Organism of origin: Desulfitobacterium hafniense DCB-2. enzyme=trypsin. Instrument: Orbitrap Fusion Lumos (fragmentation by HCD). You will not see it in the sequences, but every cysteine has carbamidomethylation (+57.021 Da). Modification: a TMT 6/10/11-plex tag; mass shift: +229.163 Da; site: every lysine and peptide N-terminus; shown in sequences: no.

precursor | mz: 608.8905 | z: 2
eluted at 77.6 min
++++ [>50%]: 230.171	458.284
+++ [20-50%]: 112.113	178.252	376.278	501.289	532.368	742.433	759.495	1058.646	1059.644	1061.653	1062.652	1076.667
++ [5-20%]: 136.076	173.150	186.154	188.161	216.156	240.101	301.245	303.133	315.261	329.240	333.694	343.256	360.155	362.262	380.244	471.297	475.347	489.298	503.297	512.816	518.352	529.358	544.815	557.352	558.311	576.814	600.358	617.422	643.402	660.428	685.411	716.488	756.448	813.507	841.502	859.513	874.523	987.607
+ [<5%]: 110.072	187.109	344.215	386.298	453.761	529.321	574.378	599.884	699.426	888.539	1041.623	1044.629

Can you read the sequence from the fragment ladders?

The precursor appears at m/z 608.8905 with charge 2+; its neutral mass is 1215.766 Da.

Beginning at water plus a proton (19.018), read the y ions from the C-terminus:
y1 376.278: +357.260 = K(+229.16)
y2 475.347: +99.069 = V
y3 532.368: +57.021 = G
y4 660.428: +128.060 = Q
y5 759.495: +99.067 = V
y6 874.523: +115.028 = D
Spacing between the final y ion and MH+: 342.25 = L/I with the terminal +229.16

Here is the b series, read from the N-terminus and starting from a proton (1.007):
b1 343.256: +342.249 = L/I with the terminal +229.16
b2 458.284: +115.028 = D
b3 557.352: +99.068 = V
b4 685.411: +128.059 = Q
b5 742.433: +57.022 = G
b6 841.502: +99.069 = V
From: last b ion; to: whole peptide (MH+ - H2O); difference: 357.26 = K(+229.16)

Result: LDVQGVK, 1215.759 Da (calculated). These steps cannot tell L from I.

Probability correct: 0.99
Matched peaks:
cleaved tag	230.171
a1	315.261
b1	343.256
y1	376.278
b2	458.284
y2	475.347
a3	529.358
y3	532.368
b3	557.352
precursor-H2O^2+	599.884
y4-NH3	643.402
y4	660.428
b4	685.411
b5	742.433
y5	759.495
a6	813.507
b6	841.502
y6	874.523